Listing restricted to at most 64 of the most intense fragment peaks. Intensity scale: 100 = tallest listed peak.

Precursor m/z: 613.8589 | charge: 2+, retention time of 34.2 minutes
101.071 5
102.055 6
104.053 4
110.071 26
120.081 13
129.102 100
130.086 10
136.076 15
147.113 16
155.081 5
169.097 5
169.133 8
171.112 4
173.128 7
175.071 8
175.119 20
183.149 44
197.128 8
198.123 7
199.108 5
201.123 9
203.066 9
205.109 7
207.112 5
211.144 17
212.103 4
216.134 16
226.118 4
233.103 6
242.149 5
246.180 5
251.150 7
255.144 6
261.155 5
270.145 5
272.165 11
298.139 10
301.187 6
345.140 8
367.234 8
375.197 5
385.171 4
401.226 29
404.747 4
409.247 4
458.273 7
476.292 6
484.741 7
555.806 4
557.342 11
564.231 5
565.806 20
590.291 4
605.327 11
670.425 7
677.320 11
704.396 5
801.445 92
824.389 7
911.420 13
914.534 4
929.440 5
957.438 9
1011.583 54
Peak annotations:
ion	m/z
immonium E	102.055
y1+	175.119
b2-H2O+	198.123
b2-NH3+	199.108
b2+	216.134
y7++	401.226
b4-NH3+	409.247
y4-H2O+	458.273
y5+	605.327
y6+	704.396
y7+	801.445
y8+	914.534
y9+	1011.583
Candidate peptides:
  SKPIPVETSIR [almost certain]
Modified residues: none
Formula: C54H95N15O17
Calculated monoisotopic mass: 1225.7030 Da
Organism: Drosophila melanogaster
Observed mass: 1225.703 Da
Order not fixed by the main ion series: S1-K2, E7-I10

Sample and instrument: Source species: Drosophila melanogaster. enzyme=trypsin. Instrument = Q Exactive; fragmentation = HCD.